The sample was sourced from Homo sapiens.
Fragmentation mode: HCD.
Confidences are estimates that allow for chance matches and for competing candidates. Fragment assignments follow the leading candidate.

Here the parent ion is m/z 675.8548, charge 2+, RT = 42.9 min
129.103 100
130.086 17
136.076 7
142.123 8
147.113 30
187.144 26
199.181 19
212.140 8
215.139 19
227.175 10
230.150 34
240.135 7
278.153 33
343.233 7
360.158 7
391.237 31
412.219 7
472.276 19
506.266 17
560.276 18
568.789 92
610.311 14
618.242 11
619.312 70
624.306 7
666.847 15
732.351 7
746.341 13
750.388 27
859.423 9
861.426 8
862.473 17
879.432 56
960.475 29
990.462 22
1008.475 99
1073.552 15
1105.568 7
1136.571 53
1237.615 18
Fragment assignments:
129.103: y1-H2O
130.086: y1-NH3
147.113: y1
187.144: a2
212.140: int TK-H2O
215.139: b2
230.150: int TK
278.153: y2
343.233: b3
360.158: int MLD
391.237: y3
472.276: b4
506.266: y4
560.276: y9-NH3(2+)
568.789: y9(2+)
610.311: y10-H2O(2+)
619.312: y10(2+)
666.847: prec-H2O(2+)
750.388: y6
861.426: y7-H2O
879.432: y7
960.475: b8
990.462: y8-H2O
1008.475: y8
1073.552: b9
1136.571: y9
1237.615: y10
Top hit: ITKEEMLDIMK
Confidence in the match: high
Close rivals: none close
Monoisotopic mass: 1349.6935 Da
Bond coverage: 9 of 10
Precursor neutral mass: 1349.695 Da